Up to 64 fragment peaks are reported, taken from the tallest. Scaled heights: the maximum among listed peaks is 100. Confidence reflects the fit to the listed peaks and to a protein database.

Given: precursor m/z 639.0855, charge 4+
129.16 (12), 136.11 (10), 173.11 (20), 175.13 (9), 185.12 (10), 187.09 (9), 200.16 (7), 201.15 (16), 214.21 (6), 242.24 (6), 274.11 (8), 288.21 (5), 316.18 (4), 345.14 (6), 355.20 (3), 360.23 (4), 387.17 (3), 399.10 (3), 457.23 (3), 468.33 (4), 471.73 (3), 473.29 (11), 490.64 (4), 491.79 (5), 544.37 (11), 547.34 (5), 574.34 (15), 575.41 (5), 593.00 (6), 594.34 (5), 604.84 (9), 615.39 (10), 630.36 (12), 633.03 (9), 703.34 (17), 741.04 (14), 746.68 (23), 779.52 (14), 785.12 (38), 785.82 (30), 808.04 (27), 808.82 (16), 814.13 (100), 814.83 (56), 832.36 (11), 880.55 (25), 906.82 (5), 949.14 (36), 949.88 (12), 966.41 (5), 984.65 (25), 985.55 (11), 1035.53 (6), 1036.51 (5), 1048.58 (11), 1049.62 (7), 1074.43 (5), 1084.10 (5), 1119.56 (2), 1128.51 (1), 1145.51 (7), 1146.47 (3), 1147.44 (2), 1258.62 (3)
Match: no peptide assigned
Measured neutral mass: 2552.313 Da

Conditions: For digestion, trypsin was used. Spectra were acquired by HCD fragmentation; the instrument was Orbitrap Fusion. Expect fragment mass errors of up to 0.5 m/z.